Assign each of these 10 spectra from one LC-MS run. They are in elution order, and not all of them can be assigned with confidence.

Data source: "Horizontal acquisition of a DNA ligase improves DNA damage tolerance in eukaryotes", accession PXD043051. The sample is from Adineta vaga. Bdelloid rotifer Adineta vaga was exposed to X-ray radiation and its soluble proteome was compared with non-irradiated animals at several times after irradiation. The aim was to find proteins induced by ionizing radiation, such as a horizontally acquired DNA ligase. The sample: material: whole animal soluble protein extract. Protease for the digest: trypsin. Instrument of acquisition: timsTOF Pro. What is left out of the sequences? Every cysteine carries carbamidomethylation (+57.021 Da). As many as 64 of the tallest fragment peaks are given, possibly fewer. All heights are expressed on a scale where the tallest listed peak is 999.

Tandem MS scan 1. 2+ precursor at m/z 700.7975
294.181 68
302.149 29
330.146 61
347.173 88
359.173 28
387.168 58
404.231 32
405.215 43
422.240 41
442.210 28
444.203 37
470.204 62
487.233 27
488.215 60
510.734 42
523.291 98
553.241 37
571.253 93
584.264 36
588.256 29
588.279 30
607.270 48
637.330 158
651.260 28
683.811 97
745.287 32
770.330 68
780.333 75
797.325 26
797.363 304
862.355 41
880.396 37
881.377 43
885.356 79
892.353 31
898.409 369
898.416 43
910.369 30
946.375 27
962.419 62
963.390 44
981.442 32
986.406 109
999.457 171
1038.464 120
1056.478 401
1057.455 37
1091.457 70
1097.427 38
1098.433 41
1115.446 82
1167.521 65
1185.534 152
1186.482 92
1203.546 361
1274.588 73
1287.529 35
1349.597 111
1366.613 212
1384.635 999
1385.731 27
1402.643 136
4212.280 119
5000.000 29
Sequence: (+42.01)-ATAETDYYCHK, probability 0.90
Precursor mass error: +6.4 ppm; Residues whose order the peaks leave open: C9-K11
Ion assignments: y3 444.20; y4 607.27; y5 770.33; y6 885.36; y7 986.41; y8-18 1097.43; y8-18 13C 1098.43; y8 1115.45; y9 1186.48; y10 1287.53

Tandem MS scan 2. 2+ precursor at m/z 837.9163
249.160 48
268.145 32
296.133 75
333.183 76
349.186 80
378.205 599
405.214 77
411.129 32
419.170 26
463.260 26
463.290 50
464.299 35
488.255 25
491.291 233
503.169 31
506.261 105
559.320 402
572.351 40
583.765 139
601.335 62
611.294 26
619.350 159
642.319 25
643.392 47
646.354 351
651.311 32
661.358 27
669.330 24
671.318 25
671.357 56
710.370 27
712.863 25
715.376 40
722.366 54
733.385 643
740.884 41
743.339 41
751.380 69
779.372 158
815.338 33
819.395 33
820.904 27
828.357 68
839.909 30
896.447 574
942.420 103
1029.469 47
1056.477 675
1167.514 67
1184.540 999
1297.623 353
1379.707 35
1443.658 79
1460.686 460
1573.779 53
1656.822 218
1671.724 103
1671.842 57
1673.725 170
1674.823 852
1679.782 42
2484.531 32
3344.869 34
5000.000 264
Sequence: TLYIQCYSSPISSR, probability 0.99
Precursor mass error: +5.8 ppm; Residues whose order the peaks leave open: P10-I11, S12-R14
Ion assignments: y3 349.19; b3 378.21; internal-YIQ 405.21; a4 463.29; b4 491.29; y5 559.32; y10-18^2 583.77; b5-18 601.34; b5 619.35; y6 646.35; y7-18 715.38; y7 733.39; a6 751.38; b6 779.37; y8 896.45; b8 1029.47; y9 1056.48; y10-17 1167.51; y10 1184.54; y11 1297.62; y12-17 1443.66; y12 1460.69; y13 1573.78; precursor 1674.82

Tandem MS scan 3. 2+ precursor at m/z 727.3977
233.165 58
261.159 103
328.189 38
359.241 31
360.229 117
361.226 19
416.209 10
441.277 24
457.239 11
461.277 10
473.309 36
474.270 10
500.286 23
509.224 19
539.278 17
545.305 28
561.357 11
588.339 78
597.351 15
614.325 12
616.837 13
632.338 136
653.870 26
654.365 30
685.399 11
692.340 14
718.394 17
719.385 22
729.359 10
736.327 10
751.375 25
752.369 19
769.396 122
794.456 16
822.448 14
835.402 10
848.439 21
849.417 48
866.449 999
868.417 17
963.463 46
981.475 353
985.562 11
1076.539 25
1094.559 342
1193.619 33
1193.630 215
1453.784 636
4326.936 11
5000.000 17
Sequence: FLVLDPHSADLAR, probability 0.99
Precursor mass error: +5.7 ppm; Residues whose order the peaks leave open: F1-L2, L11-R13
Ion assignments: a2 233.17; b2 261.16; internal-VLD 328.19; y3 359.24; b3 360.23; y4-17 457.24; b4 473.31; y4 474.27; b10-18^2 539.28; y5 545.31; b5 588.34; y6-18 614.33; y6 632.34; b6 685.40; precursor-18^2 718.39; y7-17 752.37; y7 769.40; a7 794.46; b7 822.45; y8-18 848.44; y8-17 849.42; y8 866.45; y9-18 963.46; y9 981.48; y10-18 1076.54; y10 1094.56; y11 1193.63; precursor 1453.78

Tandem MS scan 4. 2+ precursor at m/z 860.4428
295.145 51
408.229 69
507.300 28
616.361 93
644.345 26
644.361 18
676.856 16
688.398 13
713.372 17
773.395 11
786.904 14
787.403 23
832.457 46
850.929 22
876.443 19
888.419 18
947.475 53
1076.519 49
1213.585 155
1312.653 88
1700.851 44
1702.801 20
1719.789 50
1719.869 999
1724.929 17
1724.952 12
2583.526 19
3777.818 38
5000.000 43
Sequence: FFIVHEDGSGTELLR, probability 0.99
Precursor mass error: +4.8 ppm; Residues whose order the peaks leave open: G8-S9, G10-R15
Ion assignments: b2 295.15; b3 408.23; b4 507.30; a5 616.36; b5 644.36; y6 688.40; y13^2 713.37; b6 773.40; y14^2 786.90; y14^2 13C 787.40; y8 832.46; b7 888.42; y9 947.48; y10 1076.52; y11 1213.59; y12 1312.65; precursor 1719.87

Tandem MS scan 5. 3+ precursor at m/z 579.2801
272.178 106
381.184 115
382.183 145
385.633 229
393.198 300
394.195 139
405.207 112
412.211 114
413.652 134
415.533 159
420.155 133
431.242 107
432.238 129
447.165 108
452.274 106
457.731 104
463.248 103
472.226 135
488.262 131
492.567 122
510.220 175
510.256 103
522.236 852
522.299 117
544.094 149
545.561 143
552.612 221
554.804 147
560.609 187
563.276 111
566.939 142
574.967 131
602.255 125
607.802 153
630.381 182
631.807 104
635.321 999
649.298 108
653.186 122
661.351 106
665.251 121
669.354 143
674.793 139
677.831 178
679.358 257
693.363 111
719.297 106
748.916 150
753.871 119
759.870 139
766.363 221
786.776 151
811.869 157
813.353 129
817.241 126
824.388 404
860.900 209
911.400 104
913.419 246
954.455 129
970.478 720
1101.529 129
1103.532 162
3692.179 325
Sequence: FPHPVTFSGMLEMSR, probability 0.90
Precursor mass error: -2.1 ppm; Residues whose order the peaks leave open: F1-H3, P4-T6, F7-G9, M13-R15
Ion assignments: b3 382.18; y3 393.20; internal-PHPV 431.24; y4 522.24; b11^2 607.80; y5 635.32; b6-18 661.35; y12^2 677.83; b6 679.36; y6 766.36; b9 970.48; b10 1101.53

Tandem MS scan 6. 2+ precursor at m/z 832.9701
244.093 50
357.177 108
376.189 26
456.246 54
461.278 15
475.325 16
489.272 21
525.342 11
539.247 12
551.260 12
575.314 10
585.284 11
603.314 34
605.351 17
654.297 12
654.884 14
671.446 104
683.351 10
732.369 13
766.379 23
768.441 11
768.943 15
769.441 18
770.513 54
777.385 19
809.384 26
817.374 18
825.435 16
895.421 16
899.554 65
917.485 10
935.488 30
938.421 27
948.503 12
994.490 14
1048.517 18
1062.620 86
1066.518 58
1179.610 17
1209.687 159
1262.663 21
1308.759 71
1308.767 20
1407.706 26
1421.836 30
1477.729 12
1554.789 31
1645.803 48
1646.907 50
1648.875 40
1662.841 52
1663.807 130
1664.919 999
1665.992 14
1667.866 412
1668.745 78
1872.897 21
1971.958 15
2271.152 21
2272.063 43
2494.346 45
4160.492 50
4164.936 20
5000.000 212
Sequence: DQIVFYEVPVSLKK, probability 0.99
Precursor mass error: +4.3 ppm; Residues whose order the peaks leave open: D1-Q2, P9-V10, S11-K14
Ion assignments: b2 244.09; b3 357.18; b4 456.25; y4 475.33; internal-PVSLK 525.34; internal-VFYE 539.25; b5 603.31; y10^2 605.35; y11^2 654.88; y6 671.45; b6 766.38; y7 770.51; b7 895.42; y8 899.55; b8 994.49; y9 1062.62; y10 1209.69; y11 1308.76; y12 1421.84; precursor 1664.92

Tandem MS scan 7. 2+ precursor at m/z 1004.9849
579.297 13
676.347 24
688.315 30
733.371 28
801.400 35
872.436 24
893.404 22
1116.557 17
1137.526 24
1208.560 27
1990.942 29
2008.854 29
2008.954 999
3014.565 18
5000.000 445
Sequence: KDDEGLLVM(+15.99)VCGPPGFMK, probability 0.60
Ion assignments: y5 579.30; y6 676.35; y7 733.37; y8 893.40; b10 1116.56; precursor 2008.95

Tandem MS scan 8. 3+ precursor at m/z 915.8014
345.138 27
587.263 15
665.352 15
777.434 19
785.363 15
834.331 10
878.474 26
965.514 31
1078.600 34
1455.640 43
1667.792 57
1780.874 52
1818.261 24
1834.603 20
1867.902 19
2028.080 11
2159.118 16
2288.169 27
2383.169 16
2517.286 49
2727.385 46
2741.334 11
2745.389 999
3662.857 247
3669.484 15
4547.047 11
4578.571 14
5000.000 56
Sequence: TQDLEMDLKEHDLVLSTLSTITDK, probability 0.90
Precursor mass error: +1.2 ppm; Residues whose order the peaks leave open: T1-D3, D7-D12, L13-V14, L18-K24
Ion assignments: b3 345.14; b5 587.26; y7 777.43; y8 878.47; y9 965.51; y10 1078.60; b12 1455.64; b14 1667.79; b15 1780.87; b16 1867.90; y18 2028.08; y19 2159.12; y20 2288.17; precursor 2745.39

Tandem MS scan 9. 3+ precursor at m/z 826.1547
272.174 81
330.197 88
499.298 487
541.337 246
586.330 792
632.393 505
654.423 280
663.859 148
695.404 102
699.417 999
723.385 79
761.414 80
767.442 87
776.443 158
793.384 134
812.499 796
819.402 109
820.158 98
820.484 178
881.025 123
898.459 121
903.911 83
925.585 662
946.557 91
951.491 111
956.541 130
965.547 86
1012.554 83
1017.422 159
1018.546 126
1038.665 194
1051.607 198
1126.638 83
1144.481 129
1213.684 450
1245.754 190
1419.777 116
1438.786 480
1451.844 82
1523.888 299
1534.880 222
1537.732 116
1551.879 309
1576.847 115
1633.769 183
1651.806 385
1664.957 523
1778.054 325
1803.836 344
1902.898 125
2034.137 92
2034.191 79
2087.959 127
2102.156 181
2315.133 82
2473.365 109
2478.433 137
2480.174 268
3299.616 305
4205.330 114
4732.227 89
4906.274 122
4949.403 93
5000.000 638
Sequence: GKEVILSAGTIGSPQLLLLSGIGPR, probability 0.90
Precursor mass error: -0.1 ppm; Residues whose order the peaks leave open: G1-T10, I11-G12, P14-Q15, G21-G23, P24-R25
Ion assignments: y2 272.17; y5 499.30; y6 586.33; y12^2 632.39; y14-18^2 695.40; y7 699.42; b16-18^2 767.44; b16^2 776.44; y8 812.50; precursor-18^3 820.16; precursor-17^3 820.48; b18-17^2 881.03; y9 925.59; b10 956.54; y10 1038.67; b11-18 1051.61; b12 1126.64; b13 1213.68; y12-18 1245.75; b15 1438.79; a16 1523.89; b16 1551.88; b17 1664.96; b18 1778.05

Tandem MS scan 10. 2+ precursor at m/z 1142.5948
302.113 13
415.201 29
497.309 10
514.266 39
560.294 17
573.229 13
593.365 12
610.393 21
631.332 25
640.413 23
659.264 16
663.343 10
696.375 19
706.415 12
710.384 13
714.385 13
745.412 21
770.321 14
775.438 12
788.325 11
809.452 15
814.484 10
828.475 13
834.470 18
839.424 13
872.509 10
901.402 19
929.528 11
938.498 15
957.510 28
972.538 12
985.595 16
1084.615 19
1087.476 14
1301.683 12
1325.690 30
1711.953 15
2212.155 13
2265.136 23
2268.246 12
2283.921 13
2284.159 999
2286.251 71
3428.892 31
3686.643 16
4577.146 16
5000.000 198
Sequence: (-17.03)-QGFEQSQIDALLHQFEIGIK, probability 0.90
Precursor mass error: +9.4 ppm; Residues whose order the peaks leave open: Q1-Q5, S6-Q7, D9-A10, L12-H13, F15-K20
Ion assignments: b5 573.23; y6 706.42; b7-18 770.32; b7 788.33; y7 834.47; b8 901.40; y9 1084.62; b10 1087.48; y15 1711.95; precursor 2284.16
Looks chimeric with: DWLVVTLEPICDAEPIALAR [z=2] - b2 302.11; b3 415.20; b4 514.27; y6 640.41; b6 714.39; y12 1325.69